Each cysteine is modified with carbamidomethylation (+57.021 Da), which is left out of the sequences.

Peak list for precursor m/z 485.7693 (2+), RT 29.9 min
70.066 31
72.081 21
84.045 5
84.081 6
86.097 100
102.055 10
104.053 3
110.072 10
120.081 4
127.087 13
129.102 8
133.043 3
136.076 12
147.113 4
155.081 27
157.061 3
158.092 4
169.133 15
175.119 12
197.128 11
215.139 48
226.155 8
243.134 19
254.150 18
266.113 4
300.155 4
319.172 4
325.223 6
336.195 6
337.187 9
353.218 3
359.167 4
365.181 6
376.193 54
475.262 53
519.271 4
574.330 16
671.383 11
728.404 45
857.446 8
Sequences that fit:
1. LEGPVVGSGR [0.99]
Mods: none
Monoisotopic mass: 969.5243 Da
Precursor mass error: -0.3 ppm
Bond coverage: 8 of 9
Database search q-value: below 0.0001
Neutral mass: 969.524 Da
Order not shown by the fragments: S8-G9
Explained peaks: imm(L/I) = 86.097; y4 = 376.193; y5 = 475.262; a2 = 215.139; y8 = 728.404; imm(P) = 70.066; internal-GP = 155.081; imm(V) = 72.081; b2 = 243.134; internal-GPV = 254.150; y6 = 574.330; internal-PV-CO = 169.133; internal-GP-CO = 127.087; y1 = 175.119; internal-PV = 197.128; y7 = 671.383; imm(E) = 102.055; y9 = 857.446; y7^2+ = 336.195; imm(E-H2O) = 84.045; y3 = 319.172; y4-NH3 = 359.167; b3 = 300.155; y1-NH3 = 158.092; internal-GPVV = 353.218

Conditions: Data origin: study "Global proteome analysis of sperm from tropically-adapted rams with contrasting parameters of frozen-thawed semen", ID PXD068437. Organism of origin: Ovis aries. Protein cleavage by trypsin. Data were collected on Q Exactive Plus.